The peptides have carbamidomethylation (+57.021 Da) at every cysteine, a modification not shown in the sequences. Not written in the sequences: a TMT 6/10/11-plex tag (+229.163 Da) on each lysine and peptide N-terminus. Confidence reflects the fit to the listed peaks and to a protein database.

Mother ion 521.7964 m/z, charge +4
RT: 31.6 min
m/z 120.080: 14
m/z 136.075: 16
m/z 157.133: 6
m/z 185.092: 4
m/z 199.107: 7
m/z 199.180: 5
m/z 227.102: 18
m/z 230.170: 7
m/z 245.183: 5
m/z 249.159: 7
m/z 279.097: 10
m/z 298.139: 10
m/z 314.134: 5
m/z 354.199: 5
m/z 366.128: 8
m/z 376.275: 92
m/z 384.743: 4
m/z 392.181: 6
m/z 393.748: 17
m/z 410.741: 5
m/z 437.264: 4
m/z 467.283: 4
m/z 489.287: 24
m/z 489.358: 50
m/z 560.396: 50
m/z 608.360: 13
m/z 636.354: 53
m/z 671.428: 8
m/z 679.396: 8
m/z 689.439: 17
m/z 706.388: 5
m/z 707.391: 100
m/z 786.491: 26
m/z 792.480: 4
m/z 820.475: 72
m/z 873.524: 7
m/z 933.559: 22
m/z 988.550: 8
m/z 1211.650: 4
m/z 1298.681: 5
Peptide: TTGFALIYDSPEALK 99%
Molecular formula: C91[13C]8H156N18[15N]2O28
Theoretical neutral mass: 2083.1607 Da
Error: -2.0 ppm
Matched intensity: 95%
Species: Chaetomium thermophilum
Observed mass: 2083.156 Da
Residues the ladder does not order: T1-G3
Fragment assignments: 707.391 b5; 376.275 y1; 820.475 b6; 636.354 b4; 489.358 y2; 560.396 y3; 786.491 y5; 489.287 b3; 933.559 b7; 227.102 PE internal; 393.748 y5²⁺; 689.439 y4; 136.075 imm Y; 120.080 imm F; 608.360 a4; 279.097 YD internal; 298.139 PEA internal; 988.550 y7; 679.396 a5; 366.128 YDS internal; 671.428 y4-H2O; 230.170 tag ion; 199.107 PE-CO internal; 873.524 y6; 392.181 IYD internal; 245.183 y2²⁺; 314.134 SPE internal; 1298.681 b10; 437.264 y6²⁺; 185.092 SP internal; 1211.650 b9; 792.480 a6; 384.743 y5-H2O²⁺

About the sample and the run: The sample was prepared from Thermochaetoides thermophila. Cleavage enzyme: trypsin. How were the spectra acquired? On Q Exactive Plus, using HCD.